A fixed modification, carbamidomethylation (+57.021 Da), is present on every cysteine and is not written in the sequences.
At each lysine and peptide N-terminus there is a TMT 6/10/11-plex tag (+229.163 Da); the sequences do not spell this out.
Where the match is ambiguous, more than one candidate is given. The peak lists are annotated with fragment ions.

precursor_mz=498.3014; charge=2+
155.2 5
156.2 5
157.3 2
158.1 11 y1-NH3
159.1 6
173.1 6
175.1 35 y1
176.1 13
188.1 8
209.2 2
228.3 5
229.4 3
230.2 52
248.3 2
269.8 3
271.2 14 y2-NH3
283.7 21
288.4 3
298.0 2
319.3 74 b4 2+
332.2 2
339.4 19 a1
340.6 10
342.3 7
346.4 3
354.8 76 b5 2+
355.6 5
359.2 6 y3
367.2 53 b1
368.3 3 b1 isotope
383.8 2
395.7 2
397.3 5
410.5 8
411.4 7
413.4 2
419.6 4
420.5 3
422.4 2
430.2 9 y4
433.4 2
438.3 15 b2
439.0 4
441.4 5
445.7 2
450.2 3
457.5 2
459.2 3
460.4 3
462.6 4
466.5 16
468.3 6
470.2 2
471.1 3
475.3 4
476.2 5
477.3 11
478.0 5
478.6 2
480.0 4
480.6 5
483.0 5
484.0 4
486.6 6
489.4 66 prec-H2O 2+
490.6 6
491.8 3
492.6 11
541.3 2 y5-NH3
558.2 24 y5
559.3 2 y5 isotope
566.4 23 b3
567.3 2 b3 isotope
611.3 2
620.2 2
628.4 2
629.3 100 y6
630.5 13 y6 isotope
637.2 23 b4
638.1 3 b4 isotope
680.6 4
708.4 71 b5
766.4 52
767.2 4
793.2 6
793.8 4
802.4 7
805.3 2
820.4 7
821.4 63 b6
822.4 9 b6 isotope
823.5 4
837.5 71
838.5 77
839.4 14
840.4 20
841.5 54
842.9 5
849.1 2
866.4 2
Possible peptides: {"HAQAALR": "99%"}
Modified residues: only the fixed ones | Theoretical neutral mass: 994.5875 Da | Precursor error: +0.7 ppm | Explained intensity: 52% | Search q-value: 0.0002

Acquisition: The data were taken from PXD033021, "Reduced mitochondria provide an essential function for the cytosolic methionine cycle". Sample species: Paratrimastix pyriformis. Proteins were subjected to digestion with trypsin. Tandem mass spectra were obtained on Orbitrap Fusion by means of CID fragmentation. MS2 resolution: low (0.5 m/z tolerance).